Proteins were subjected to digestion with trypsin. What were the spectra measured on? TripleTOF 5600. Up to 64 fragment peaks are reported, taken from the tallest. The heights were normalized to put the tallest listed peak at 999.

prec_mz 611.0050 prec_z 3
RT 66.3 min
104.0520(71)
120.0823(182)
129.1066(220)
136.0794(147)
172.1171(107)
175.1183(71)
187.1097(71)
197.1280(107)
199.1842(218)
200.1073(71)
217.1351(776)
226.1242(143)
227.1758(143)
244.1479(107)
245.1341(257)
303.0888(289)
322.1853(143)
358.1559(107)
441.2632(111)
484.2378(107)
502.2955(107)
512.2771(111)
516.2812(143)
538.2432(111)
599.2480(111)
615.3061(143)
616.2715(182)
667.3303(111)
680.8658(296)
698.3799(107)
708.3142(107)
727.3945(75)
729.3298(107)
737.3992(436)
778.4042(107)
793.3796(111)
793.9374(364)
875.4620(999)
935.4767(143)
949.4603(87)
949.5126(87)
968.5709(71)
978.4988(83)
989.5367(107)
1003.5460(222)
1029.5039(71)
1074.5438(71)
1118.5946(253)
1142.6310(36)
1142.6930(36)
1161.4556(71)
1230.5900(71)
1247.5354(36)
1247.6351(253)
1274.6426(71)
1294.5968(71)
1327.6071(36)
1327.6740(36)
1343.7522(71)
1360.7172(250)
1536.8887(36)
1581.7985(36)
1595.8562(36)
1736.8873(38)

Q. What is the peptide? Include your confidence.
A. MIIIIEDKPAFDNALK
Match probability: 99%
Other possibilities: none

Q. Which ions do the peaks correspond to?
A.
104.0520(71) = imm. M
120.0823(182) = imm. F
129.1066(220) = ?
136.0794(147) = ?
172.1171(107) = ?
175.1183(71) = ?
187.1097(71) = ?
197.1280(107) = ?
199.1842(218) = ?
200.1073(71) = ?
217.1351(776) = a2
226.1242(143) = ?
227.1758(143) = int II
244.1479(107) = ?
245.1341(257) = b2
303.0888(289) = ?
322.1853(143) = ?
358.1559(107) = ?
441.2632(111) = ?
484.2378(107) = ?
502.2955(107) = ?
512.2771(111) = ?
516.2812(143) = ?
538.2432(111) = ?
599.2480(111) = ?
615.3061(143) = y11-H2O 2+
616.2715(182) = int PAFDNA
667.3303(111) = ?
680.8658(296) = y12 2+
698.3799(107) = ?
708.3142(107) = ?
727.3945(75) = ?
729.3298(107) = ?
737.3992(436) = y13 2+
778.4042(107) = y7
793.3796(111) = ?
793.9374(364) = y14 2+
875.4620(999) = y8
935.4767(143) = ?
949.4603(87) = ?
949.5126(87) = ?
968.5709(71) = ?
978.4988(83) = ?
989.5367(107) = ?
1003.5460(222) = y9
1029.5039(71) = ?
1074.5438(71) = ?
1118.5946(253) = y10
1142.6310(36) = ?
1142.6930(36) = ?
1161.4556(71) = ?
1230.5900(71) = y11-NH3
1247.5354(36) = ?
1247.6351(253) = y11
1274.6426(71) = ?
1294.5968(71) = ?
1327.6071(36) = ?
1327.6740(36) = ?
1343.7522(71) = ?
1360.7172(250) = y12
1536.8887(36) = ?
1581.7985(36) = ?
1595.8562(36) = ?
1736.8873(38) = ?